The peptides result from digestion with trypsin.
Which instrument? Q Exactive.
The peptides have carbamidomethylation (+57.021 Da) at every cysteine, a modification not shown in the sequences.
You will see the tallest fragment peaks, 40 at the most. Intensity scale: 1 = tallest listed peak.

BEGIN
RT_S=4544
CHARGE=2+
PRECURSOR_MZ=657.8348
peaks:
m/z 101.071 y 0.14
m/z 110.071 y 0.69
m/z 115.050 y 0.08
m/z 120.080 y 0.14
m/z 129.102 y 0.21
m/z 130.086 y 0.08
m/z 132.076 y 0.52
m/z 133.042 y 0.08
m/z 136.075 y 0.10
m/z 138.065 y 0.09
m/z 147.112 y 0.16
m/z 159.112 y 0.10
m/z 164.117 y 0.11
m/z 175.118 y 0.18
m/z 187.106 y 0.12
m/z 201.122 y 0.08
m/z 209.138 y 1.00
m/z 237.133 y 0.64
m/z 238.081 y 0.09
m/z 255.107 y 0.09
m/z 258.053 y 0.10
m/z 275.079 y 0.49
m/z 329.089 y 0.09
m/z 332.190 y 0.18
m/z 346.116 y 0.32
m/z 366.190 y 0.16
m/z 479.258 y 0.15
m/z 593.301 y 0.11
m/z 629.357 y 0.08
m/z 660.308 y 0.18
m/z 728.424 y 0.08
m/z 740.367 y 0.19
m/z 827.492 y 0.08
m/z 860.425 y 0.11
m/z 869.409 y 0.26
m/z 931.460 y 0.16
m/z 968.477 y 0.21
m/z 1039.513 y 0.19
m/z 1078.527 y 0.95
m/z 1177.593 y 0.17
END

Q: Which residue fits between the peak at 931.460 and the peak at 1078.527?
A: Measured gap 147.067 versus residue mass 147.068: a match to phenylalanine (F).

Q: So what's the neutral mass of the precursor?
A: 1313.655 Da, calculated as (m/z − 1.00728) × 2.

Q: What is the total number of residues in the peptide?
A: Residue count: 11.

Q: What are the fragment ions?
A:
209.138  a2
1078.527  y9
110.071  H immonium
237.133  b2
175.118  y1
660.308  y5
1177.593  y10
931.460  y8
366.190  b3-H2O
120.080  F immonium
101.071  Q immonium
860.425  y7
201.122  internal SL

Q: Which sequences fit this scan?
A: HVFASLPQMER, almost certain
Probable co-eluting peptide: NCAVEFNFGQK, 2+, precursor 657.30. Ions: y1 147.112, b2 275.079, y3 332.190, b3 346.116, y4 479.258, y5 593.301, y6 740.367, y7 869.409, y8 968.477, y9 1039.513